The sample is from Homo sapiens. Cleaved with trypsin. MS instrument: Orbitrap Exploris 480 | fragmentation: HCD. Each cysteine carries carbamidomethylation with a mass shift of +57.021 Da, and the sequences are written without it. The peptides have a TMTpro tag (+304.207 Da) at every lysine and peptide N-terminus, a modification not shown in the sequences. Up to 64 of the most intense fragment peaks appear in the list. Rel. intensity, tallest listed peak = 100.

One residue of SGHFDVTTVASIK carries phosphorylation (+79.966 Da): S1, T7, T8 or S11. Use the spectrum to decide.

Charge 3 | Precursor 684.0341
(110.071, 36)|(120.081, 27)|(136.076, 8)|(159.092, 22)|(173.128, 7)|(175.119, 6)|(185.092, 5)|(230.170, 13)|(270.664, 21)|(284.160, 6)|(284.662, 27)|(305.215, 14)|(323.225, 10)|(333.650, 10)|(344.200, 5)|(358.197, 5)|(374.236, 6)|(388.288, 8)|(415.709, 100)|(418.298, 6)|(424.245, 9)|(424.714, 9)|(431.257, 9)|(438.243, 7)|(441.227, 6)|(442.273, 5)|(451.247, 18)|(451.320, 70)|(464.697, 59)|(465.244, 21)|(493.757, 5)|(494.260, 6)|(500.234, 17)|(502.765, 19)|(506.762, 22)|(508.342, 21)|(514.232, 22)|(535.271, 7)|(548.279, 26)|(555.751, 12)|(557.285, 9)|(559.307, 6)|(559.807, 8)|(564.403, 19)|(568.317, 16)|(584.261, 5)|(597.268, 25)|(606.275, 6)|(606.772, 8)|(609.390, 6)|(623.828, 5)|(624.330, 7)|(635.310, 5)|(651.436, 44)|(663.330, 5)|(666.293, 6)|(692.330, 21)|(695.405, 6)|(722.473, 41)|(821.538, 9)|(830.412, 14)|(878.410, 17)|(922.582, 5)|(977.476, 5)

The position is S1, as in S(ph)GHFDVTTVASIK. Placement on S1 fits b3 2+ at 333.650, b5 2+ at 464.697 and b6 2+ at 514.232; placement on T7 does not. What is seen for b3 2+ at 333.650, b5 2+ at 464.697 and b6 2+ at 514.232 fits S1 and does not fit T8. Fits S1, not S11: b5 2+ at 464.697, y3 at 651.436 and y4 at 722.473.

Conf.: 0.99
Interpreted peaks: imm(H) (110.071), imm(F) (120.081), b3-H3PO4 2+ (284.662), intact tag (305.215), b3 2+ (333.650), b4-H3PO4 2+ (358.197), b5-H3PO4 2+ (415.709), b2-H3PO4 (431.257), y1 (451.320), b5 2+ (464.697), b6-H3PO4 2+ (465.244), b6 2+ (514.232), b7-H2O 2+ (555.751), y2 (564.403), b3-H3PO4 (568.317), b8-H2O 2+ (606.275), b8-H2O 2+ M+1 (606.772), y3 (651.436), b3 (666.293), y4 (722.473), y5 (821.538), b5-H3PO4 (830.412), y6 (922.582)